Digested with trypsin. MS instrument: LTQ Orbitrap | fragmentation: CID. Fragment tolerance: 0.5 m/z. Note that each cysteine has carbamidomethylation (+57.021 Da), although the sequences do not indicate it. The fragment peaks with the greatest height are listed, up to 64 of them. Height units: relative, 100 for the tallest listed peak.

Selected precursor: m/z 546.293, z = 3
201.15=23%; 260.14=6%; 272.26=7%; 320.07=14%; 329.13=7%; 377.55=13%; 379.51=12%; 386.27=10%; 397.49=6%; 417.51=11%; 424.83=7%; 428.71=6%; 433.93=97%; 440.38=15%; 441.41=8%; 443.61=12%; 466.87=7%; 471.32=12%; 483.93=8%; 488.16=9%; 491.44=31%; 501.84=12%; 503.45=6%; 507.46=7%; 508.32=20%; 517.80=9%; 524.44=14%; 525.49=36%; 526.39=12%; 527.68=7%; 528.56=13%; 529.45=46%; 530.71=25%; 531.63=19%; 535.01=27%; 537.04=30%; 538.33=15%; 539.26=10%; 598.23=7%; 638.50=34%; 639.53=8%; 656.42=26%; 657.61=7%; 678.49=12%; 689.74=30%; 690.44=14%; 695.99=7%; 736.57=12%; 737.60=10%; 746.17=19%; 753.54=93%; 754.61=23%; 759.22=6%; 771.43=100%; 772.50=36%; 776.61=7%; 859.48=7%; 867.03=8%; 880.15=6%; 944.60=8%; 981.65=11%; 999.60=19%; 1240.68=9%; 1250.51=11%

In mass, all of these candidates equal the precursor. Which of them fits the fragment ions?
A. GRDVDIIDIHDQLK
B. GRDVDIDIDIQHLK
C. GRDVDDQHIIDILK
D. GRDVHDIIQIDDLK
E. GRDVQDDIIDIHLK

GRDVDIDIDIQHLK, labeled B. b and y ions matched: 12 for A, 20 for B, 7 for C, 8 for D and 8 for E.

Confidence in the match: confident
Interpreted peaks: 771.43 b7, 433.93 y7^2, 753.54 y6, 525.49 y4, 772.50 b7 13C, 638.50 y5, 491.44 y8^2, 689.74 b12^2, 656.42 b6, 754.61 y6 13C, 508.32 y4-17, 746.17 b13^2, 999.60 b9, 377.55 y6^2 or b7-18^2, 526.39 y4 13C, 981.65 y8, 386.27 b7^2, 1240.68 b11, 639.53 y5 13C, 527.68 y13^3, 507.46 y4-18, 272.26 b5^2, 424.83 y7-18^2, 657.61 b6 13C, 397.49 y3